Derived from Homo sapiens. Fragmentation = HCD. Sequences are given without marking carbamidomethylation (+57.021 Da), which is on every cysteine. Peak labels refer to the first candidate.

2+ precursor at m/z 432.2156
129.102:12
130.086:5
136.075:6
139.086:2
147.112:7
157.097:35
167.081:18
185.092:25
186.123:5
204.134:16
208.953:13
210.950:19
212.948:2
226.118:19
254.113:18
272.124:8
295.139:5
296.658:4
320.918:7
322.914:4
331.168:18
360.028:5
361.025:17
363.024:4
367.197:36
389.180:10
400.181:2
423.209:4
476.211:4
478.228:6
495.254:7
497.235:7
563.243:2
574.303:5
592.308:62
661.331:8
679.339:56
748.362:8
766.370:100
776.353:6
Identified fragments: 147.11 = y1 +K, 204.13 = y2 +G, 367.20 = y3 +Y, 495.25 = y4 +Q, 592.31 = y5 +P, 296.66 = y5²⁺, 679.34 = y6 +S, 766.37 = y7 +S, 185.09 = b2 +PS, 272.12 = b3 +S, 497.24 = b5 +PQ, 129.10 = y1-H2O, 130.09 = y1-NH3, 186.12 = y2-H2O, 478.23 = y4-NH3, 661.33 = y6-H2O, 331.17 = y6-H2O²⁺, 748.36 = y7-H2O, 167.08 = b2-H2O, 254.11 = b3-H2O, 157.10 = a2, 423.21 = precursor-H2O²⁺, 226.12 = internal-PQ, 389.18 = internal-PQY, 400.18 = internal-SSPQ, 476.21 = internal-SPQY, 136.08 = immonium Y
Match: PSSPQYGK (confident, 99%)
PTMs: none
Chemical formula: C38H58N10O13
Calculated mass: 862.4185 Da
Source protein: Tripeptidyl-peptidase 1 (TPP1, O14773)
Species: Homo sapiens
Observed mass: 862.417 Da
Order taken from the database: none